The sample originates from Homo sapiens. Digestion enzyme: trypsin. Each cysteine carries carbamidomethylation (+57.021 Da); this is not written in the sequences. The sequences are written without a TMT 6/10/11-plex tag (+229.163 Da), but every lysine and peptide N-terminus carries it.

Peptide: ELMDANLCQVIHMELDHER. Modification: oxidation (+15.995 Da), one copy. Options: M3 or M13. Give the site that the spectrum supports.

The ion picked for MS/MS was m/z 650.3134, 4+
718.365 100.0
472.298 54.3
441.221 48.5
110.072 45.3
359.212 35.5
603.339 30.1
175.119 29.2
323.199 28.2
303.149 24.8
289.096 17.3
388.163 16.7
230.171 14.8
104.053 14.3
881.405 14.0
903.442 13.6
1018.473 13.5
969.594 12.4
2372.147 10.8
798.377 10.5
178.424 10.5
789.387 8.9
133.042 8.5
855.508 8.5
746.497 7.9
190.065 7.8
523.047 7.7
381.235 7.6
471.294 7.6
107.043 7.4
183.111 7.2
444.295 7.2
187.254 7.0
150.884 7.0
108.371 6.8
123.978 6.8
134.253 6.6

The site that agrees with b3 at 603.339, b4 at 718.365 and b6 at 903.442 is M13 and not M3. Modification site M13, peptide ELMDANLCQVIHM(+15.99)ELDHER.

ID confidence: confident
Explained peaks: immonium M (104.053), immonium H (110.072), immonium C(cam) (133.042), y1 (175.119), tag ion (230.171), int CQ (289.096), b1 (359.212), int NLC (388.163), y3 (441.221), a2 (444.295), b2 (472.298), b3 (603.339), b4 (718.365), y6 (798.377), b6 (903.442), y8-64 (1018.473)